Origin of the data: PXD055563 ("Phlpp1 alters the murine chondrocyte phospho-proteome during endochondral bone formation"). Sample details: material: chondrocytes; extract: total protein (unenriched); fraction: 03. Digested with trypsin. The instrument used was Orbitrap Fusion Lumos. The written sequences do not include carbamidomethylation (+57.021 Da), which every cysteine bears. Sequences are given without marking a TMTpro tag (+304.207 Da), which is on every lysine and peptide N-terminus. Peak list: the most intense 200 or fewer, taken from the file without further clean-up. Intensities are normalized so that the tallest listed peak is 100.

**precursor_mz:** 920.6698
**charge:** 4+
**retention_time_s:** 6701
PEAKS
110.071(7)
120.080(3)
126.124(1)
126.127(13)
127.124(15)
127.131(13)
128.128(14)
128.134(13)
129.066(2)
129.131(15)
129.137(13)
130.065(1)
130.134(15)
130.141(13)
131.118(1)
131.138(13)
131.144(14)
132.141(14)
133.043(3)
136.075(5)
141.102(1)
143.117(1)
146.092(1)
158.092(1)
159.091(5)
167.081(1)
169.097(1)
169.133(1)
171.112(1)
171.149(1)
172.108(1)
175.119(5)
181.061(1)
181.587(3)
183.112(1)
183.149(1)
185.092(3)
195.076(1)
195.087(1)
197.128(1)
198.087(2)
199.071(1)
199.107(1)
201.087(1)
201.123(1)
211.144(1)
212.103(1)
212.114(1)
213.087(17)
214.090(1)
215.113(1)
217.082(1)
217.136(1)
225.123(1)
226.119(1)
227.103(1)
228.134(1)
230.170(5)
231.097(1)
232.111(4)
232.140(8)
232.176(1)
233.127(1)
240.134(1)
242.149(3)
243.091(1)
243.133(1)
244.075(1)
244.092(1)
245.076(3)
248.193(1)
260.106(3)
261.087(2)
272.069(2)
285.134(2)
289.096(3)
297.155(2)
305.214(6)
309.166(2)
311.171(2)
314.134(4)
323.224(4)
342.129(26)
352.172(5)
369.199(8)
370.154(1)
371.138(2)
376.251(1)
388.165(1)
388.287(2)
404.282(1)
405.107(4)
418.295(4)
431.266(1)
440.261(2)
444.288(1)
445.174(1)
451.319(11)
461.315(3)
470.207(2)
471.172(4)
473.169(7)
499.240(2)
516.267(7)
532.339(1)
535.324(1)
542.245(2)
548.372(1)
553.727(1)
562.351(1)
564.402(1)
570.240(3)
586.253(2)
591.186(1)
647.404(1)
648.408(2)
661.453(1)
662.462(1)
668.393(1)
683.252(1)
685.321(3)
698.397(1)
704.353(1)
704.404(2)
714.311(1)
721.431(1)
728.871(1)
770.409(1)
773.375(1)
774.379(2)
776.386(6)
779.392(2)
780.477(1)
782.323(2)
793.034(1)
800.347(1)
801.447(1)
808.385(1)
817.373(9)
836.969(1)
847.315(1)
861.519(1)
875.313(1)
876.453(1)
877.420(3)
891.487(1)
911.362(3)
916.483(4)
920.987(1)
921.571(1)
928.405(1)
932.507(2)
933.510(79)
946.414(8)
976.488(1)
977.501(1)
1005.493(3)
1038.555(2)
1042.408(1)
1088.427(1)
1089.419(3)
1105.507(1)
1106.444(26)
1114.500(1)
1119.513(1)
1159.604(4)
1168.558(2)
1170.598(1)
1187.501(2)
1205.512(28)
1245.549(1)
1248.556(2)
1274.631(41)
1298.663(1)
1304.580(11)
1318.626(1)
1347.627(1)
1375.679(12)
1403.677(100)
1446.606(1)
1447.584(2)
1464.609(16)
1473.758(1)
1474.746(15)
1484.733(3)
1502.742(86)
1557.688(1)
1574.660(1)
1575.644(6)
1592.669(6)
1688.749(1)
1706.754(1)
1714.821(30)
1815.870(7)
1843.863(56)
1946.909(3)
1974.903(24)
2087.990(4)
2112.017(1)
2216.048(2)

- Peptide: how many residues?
  The peptide is 27 residues long.

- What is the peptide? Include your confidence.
  RPYPDPEDEVPDEMIQCVVCEDWFHGR (99%)

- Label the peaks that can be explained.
  110.07 imm H, 120.08 imm F, 126.12 tag reporter, 126.13 tag reporter, 127.12 tag reporter, 127.13 tag reporter, 128.13 tag reporter, 128.13 tag reporter, 129.13 tag reporter, 129.14 tag reporter, 130.13 tag reporter, 130.14 tag reporter, 131.14 tag reporter, 131.14 tag reporter, 132.14 tag reporter, 133.04 imm C(cam), 136.08 imm Y, 158.09 y1-NH3, 159.09 imm W, 169.13 int(VP-CO), 175.12 y1, 185.09 int(PD-CO), 195.09 int(HG), 197.13 int(VP), 199.11 int(PE-CO), 213.09 int(PD), 214.09 int(PD) isotope, 215.11 y2-NH3, 217.08 int(ED-CO), 227.10 int(PE), 232.11 int(CV-CO), 232.14 y2, 242.15 int(IQ), 245.08 int(ED), 260.11 int(CV), 285.13 int(FH), 289.10 int(QC), 305.21 whole tag, 342.13 int(DPE), 352.17 y3-NH3, 369.20 y3, 388.17 int(QCV), 405.11 int(CED), 461.32 b1, 471.17 int(PEDE), 473.17 int(PDEM), 499.24 y4-NH3, 516.27 y4, 553.73 y8++, 570.24 int(PEDEV), 586.25 int(PDEMI), 591.19 int(CEDW), 683.25 int(PDPEDE), 685.32 y5-NH3, 704.40 b3-NH3, 714.31 int(PDEMIQ), 721.43 b3, 800.35 y6-NH3, 817.37 y6, 916.48 b5-NH3, 928.41 y7-H2O, 933.51 b5, 946.41 y7, 1088.43 y8-H2O, 1089.42 y8-NH3, 1106.44 y8, 1159.60 b7, 1187.50 y9-H2O, 1205.51 y9, 1274.63 b8, 1304.58 y10, 1375.68 a9, 1403.68 b9, 1446.61 y11-H2O, 1447.58 y11-NH3, 1464.61 y11, 1474.75 a10, 1484.73 b10-H2O, 1502.74 b10, 1574.66 y12-H2O, 1575.64 y12-NH3, 1592.67 y12, 1714.82 b12, 1815.87 a13, 1843.86 b13, 1946.91 a14, 1974.90 b14, 2087.99 b15, 2216.05 b16